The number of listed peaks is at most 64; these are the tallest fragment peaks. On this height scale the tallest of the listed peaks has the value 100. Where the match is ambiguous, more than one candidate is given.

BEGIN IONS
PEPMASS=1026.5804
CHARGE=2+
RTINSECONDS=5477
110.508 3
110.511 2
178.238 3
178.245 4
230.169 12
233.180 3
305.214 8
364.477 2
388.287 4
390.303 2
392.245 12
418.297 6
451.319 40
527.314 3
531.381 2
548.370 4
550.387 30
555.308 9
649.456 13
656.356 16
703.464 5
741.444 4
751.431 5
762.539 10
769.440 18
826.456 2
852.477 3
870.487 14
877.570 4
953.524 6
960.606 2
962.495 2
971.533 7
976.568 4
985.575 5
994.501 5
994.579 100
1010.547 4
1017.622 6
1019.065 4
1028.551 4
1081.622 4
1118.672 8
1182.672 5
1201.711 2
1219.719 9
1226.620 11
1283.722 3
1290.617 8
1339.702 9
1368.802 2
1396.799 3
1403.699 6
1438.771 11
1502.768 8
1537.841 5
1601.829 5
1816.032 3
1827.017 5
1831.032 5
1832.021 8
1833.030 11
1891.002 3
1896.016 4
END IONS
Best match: (+304.21)-SYTLTTGM(+15.99)DLVVK(+304.21) - secure, 99%
Modifications: a TMTpro tag on the N-terminus, oxidation on M8 and a TMTpro tag on K13
Formula: C79[13C]14H156N16[15N]4O28S
Calculated mass: 2051.1470 Da
Precursor mass error: -0.4 ppm
Share of listed intensity explained: 78%
Backbone bonds with an ion: 12 of 12
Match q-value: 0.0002
Source protein: Intraflagellar transport protein 27 homolog (IFT27, Q9BW83)
Residues: 35-47
Order taken from the database: none
What each peak is:
m/z 305.21: whole tag
m/z 392.25: b1
m/z 451.32: y1
m/z 527.31: a2
m/z 550.39: y2
m/z 555.31: b2
m/z 649.46: y3
m/z 656.36: b3
m/z 741.44: a4
m/z 751.43: b4-H2O
m/z 762.54: y4
m/z 769.44: b4
m/z 852.48: b5-H2O
m/z 870.49: b5
m/z 877.57: y5
m/z 953.52: b6-H2O
m/z 960.61: y6-CH4SO
m/z 971.53: b6
m/z 994.58: precursor-CH4SO 2+
m/z 1010.55: b7-H2O
m/z 1017.62: y7-CH4SO
m/z 1028.55: b7
m/z 1081.62: y7
m/z 1118.67: y8-CH4SO
m/z 1182.67: y8
m/z 1219.72: y9-CH4SO
m/z 1226.62: b9-CH4SO
m/z 1283.72: y9
m/z 1290.62: b9
m/z 1339.70: b10-CH4SO
m/z 1396.80: y10
m/z 1403.70: b10
m/z 1438.77: b11-CH4SO
m/z 1502.77: b11
m/z 1537.84: b12-CH4SO
m/z 1601.83: b12

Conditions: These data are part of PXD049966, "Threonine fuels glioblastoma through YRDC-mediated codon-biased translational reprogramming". Species of origin: Homo sapiens. Experimental condition: strain: GSC456; material: glioblastoma stem cells; health: glioblastoma; fraction: 04. Enzyme: trypsin. Mass spectrometer: Orbitrap Fusion Lumos. Fragmentation method: HCD.